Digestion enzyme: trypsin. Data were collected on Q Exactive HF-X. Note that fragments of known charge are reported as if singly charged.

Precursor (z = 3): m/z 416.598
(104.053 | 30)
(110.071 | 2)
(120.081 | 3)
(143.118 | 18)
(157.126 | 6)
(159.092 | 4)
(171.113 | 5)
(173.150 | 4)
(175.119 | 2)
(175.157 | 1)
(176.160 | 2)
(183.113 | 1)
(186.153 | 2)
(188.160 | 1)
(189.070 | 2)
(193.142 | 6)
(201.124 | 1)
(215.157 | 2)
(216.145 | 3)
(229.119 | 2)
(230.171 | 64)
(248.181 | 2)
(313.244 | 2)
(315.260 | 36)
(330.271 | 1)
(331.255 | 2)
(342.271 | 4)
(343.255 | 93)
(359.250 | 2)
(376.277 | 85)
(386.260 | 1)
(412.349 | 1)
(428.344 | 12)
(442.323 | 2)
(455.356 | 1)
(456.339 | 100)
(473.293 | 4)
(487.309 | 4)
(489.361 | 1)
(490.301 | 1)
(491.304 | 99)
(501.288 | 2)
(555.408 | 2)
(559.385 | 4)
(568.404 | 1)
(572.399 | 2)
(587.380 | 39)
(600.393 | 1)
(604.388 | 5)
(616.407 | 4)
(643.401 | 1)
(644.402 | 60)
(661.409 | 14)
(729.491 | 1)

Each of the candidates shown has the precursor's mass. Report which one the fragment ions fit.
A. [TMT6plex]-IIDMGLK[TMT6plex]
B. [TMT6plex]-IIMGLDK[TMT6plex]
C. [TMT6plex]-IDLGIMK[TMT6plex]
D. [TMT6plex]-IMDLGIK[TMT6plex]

The answer is [TMT6plex]-IIMGLDK[TMT6plex], option B. b and y ion matches: 4 for A, 8 for B, 2 for C and 3 for D.

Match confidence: 99%
Identified fragments: 456.34 [b2], 491.30 [y2], 343.26 [b1], 376.28 [y1], 230.17 [cleaved tag], 644.40 [b4], 587.38 [b3], 315.26 [a1], 104.05 [M immonium], 143.12 [GL-CO internal], 661.41 [y4], 428.34 [a2], 171.11 [GL internal], 604.39 [y3], 559.39 [a3], 616.41 [a4], 473.29 [y2-H2O], 229.12 [LD internal], 189.07 [MG internal], 359.25 [y1-NH3], 201.12 [LD-CO internal], 643.40 [y4-H2O]